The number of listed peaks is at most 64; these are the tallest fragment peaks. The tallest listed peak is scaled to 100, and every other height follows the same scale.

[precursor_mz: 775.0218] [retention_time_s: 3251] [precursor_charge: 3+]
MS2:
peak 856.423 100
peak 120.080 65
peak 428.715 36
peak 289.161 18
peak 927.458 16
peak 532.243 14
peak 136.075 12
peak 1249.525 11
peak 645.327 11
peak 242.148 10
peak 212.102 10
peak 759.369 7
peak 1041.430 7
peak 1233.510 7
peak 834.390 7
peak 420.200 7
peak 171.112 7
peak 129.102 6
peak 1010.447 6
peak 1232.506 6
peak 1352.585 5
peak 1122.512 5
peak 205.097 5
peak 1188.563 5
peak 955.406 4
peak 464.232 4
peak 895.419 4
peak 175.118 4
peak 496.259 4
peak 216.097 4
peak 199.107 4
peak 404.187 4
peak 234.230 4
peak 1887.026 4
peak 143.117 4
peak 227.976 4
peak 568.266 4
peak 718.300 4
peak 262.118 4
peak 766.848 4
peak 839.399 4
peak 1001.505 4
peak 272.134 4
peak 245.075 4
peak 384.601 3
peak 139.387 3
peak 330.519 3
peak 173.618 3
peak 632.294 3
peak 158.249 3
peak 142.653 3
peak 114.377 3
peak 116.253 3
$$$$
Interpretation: YGIDATNVGDEGGFAPNIQDNR (near certain)
Modifications: none; Monoisotopic mass: 2322.0513 Da; Precursor error: -3.3 ppm; Intensity explained: 81%; Source protein: Enolase (LOC116297526, A0A6P8I1G4); Observed mass: 2322.044 Da; Order taken from the database: Y1-V8, G9-E11
Peak identities: {"y1 +R": 175.118, "y2 +N": 289.161, "y3 +D": 404.187, "y4 +Q": 532.243, "y5 +I": 645.327, "y6 +N": 759.369, "y7 +P": 856.423, "y7(2+)": 428.715, "y8 +A": 927.458, "y8(2+)": 464.232, "y11 +GGF": 1188.563, "b8": 834.390, "b13": 1249.525, "y2-17": 272.134, "y7-17": 839.399, "y7-17(2+)": 420.200, "b7-17": 718.300, "b13-17": 1232.506, "internal-GI-28": 143.117, "internal-GI": 171.112, "internal-GF": 205.097, "internal-PN": 212.102, "internal-TN": 216.097, "internal-IQ": 242.148, "internal-DE": 245.075, "internal-GGF": 262.118, "internal-PNIQD": 568.266, "immonium F": 120.080, "immonium Y": 136.075, "b13-17 isotope": 1233.510}

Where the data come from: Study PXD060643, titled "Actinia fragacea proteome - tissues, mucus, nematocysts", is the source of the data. Organism of origin: Actinia fragacea. Sample details: extract: SDT buffer protein extract, trypsin digest. For digestion, trypsin was used. Instrument used: Q Exactive HF.